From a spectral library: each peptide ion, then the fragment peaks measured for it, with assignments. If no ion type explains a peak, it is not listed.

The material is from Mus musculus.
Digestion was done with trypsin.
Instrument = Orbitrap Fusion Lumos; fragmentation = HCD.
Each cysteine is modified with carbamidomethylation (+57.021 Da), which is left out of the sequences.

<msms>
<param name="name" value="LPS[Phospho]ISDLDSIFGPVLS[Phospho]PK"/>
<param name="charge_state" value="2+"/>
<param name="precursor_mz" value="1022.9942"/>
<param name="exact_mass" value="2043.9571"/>
<m_z>211.145 244.167 280.167 313.188 378.145 393.252 411.166 426.274 560.251 595.307 622.396 679.417 693.290 720.372 777.395 826.488 917.459 921.401 924.464 939.568 974.002 1026.602 1037.546 1124.581 1141.630 1239.607 1254.716 1352.690 1369.734 1456.774 1554.746</m_z>
<h>166 469 559 195 362 460 271 408 192 199 208 612 379 362 769 862 353 338 924 186 999 465 204 519 581 535 277 226 184 444 334</h>
<label>"b2" "y2" "b3-H3PO4" "y3-H3PO4" "b3" "b4-H3PO4" "y3" "y4-H3PO4" "b5-H2O" "b6-H3PO4" "y6-H3PO4" "y7-H3PO4" "b6" "y6" "y7" "y8-H3PO4" "y17-H3PO4++" "b8" "y8" "y9-H3PO4" "prec-H3PO4++" "y10-H3PO4" "y9" "y10" "y11-H3PO4" "y11" "y12-H3PO4" "y12" "y13-H3PO4" "y14-H3PO4" "y14"</label>
</msms>
Estimated confidence: confident